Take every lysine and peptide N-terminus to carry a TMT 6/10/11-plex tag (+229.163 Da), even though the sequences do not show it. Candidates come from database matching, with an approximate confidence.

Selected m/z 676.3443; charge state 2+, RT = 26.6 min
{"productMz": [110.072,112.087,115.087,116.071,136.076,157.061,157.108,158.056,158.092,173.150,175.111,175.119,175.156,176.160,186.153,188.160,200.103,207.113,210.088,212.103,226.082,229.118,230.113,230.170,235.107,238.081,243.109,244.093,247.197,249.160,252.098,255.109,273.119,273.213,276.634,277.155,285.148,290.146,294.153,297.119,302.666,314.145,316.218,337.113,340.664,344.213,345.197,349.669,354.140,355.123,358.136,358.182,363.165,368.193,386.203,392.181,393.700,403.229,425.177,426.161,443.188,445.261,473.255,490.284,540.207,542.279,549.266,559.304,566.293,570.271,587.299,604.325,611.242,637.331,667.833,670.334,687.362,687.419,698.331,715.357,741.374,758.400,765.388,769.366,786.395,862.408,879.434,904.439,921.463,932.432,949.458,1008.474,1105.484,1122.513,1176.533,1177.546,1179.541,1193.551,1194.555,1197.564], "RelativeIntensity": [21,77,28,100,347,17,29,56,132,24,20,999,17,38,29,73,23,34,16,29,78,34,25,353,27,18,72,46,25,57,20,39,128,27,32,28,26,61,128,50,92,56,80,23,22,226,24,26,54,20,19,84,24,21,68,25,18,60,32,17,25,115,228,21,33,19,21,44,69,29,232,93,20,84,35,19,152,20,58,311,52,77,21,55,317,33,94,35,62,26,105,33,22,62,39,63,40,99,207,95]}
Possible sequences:
1. NENQAYLDR - 99%
Formula: C54[13C]4H91N16[15N]O20
Precursor error: +0.7 ppm
Matched intensity: 70%
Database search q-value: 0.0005
Order not shown by the fragments: none
Fragment assignments: immonium R-NH3 at 112.087, immonium Y at 136.076, y1-H2O at 157.108, y1-NH3 at 158.092, y1 at 175.119, internal-QA at 200.103, internal-AY-CO at 207.113, internal-EN-H2O at 226.082, internal-LD at 229.118, cleaved tag at 230.170, internal-AY at 235.107, internal-NQ at 243.109, internal-EN at 244.093, internal-YL-CO at 249.160, y2-NH3 at 273.119, internal-YL at 277.155, y2 at 290.146, internal-NQA at 314.145, a1 at 316.218, b1 at 344.213, internal-QAY at 363.165, y3-NH3 at 386.203, internal-YLD at 392.181, y3 at 403.229, internal-ENQA at 443.188, a2 at 445.261, b2 at 473.255, y4-NH3 at 549.266, a3 at 559.304, y4 at 566.293, b3-NH3 at 570.271, b3 at 587.299, y5 at 637.331, precursor-NH3²⁺ at 667.833, a4 at 687.362, b4-NH3 at 698.331, b4 at 715.357, a5 at 758.400, y6 at 765.388, b5-NH3 at 769.366, b5 at 786.395, y7-NH3 at 862.408, y7 at 879.434, a6 at 921.463, b6-NH3 at 932.432, b6 at 949.458, y8 at 1008.474

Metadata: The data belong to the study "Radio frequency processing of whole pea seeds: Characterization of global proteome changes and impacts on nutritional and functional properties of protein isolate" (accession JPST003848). Sample species: Lathyrus oleraceus subsp. oleraceus. Recorded for this sample: material: seed protein isolate. Digestion enzyme: trypsin. The measurements used Q Exactive as the mass spectrometer and HCD for fragmentation.